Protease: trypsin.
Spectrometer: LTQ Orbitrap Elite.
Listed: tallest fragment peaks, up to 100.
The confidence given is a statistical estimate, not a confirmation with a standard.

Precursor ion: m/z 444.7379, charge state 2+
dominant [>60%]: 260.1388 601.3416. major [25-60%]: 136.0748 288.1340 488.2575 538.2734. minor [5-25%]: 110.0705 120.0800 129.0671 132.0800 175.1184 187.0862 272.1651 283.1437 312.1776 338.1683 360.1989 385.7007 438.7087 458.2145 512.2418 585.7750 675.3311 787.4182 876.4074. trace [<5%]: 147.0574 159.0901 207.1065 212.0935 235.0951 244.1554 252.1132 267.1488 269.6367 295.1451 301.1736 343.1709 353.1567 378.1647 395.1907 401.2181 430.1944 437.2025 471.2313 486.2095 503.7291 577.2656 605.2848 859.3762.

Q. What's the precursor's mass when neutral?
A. First m/z − 1.00728, then × 2: 887.461 Da.

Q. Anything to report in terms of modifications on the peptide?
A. No, none to report.

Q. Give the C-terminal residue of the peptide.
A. The residue is arginine (R).

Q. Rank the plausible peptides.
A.
- TWIQANR	very strong

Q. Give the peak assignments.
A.
159.0901,imm(W)
175.1184,y1
260.1388,a2
288.1340,b2
301.1736,y5++
343.1709,y3-NH3
360.1989,y3
385.7007,y6-NH3++
401.2181,b3
471.2313,y4-NH3
488.2575,y4
601.3416,y5
787.4182,y6